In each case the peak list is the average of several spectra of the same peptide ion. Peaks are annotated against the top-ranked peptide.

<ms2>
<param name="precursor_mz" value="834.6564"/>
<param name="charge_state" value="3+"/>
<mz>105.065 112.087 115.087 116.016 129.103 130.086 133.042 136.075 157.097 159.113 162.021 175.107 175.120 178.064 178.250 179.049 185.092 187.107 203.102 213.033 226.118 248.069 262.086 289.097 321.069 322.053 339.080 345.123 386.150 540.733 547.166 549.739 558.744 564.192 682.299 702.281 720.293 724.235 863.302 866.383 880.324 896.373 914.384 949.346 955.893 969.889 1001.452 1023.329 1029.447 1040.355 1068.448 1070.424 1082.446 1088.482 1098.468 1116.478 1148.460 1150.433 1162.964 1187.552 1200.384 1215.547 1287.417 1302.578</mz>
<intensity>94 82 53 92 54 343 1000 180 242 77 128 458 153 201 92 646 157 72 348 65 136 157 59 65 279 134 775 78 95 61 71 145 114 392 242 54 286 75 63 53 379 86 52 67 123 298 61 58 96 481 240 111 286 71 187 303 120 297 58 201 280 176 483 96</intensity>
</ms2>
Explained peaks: Imm-R-NH3 (112.087), Imm-C(cam) (133.042), Imm-Y (136.075), internal-SV-CO (159.113), a2+ (175.107), y1+ (179.049), b2-H2O+ (185.092), internal-SV (187.107), b2+ (203.102), internal-PQ (226.118), internal-SC[+57.0215] (248.069), internal-TC[+57.0215] (262.086), internal-QC[+57.0215] (289.097), y2-H2O+ (321.069), y2+ (339.080), b3-H2O+ (345.123), internal-PQC[+57.0215] (386.150), y4-NH3+ (547.166), b9-H2O++ (549.739), b9++ (558.744), y4+ (564.192), b5+ (682.299), y5+ (720.293), y6-NH3+ (863.302), b7+ (866.383), y6+ (880.324), b15++ (969.889), a8+ (1001.452), y7-NH3+ (1023.329), b8+ (1029.447), y7+ (1040.355), y16++ (1070.424), b17++ (1082.446), a9+ (1088.482), b9-H2O+ (1098.468), b9+ (1116.478), y17++ (1150.433), a10+ (1187.552), y8+ (1200.384), b10+ (1215.547), y9+ (1287.417), b11+ (1302.578)
Candidate sequences:
1. TTC[+57.0215]YRPSYSVSC[+57.0215]C[+57.0215]C[+57.0215]RPQC[+57.0215]C[+57.0215] [near certain, 99%]
Modified residues: carbamidomethylation on C3, carbamidomethylation on C12, carbamidomethylation on C13, carbamidomethylation on C14, carbamidomethylation on C18 and carbamidomethylation on C19 | Molecular formula: C97H152N32O34S6 | Monoisotopic mass: 2500.9473 Da | Matched intensity: 79%

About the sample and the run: Species sampled: Homo sapiens. Acquired with HCD fragmentation.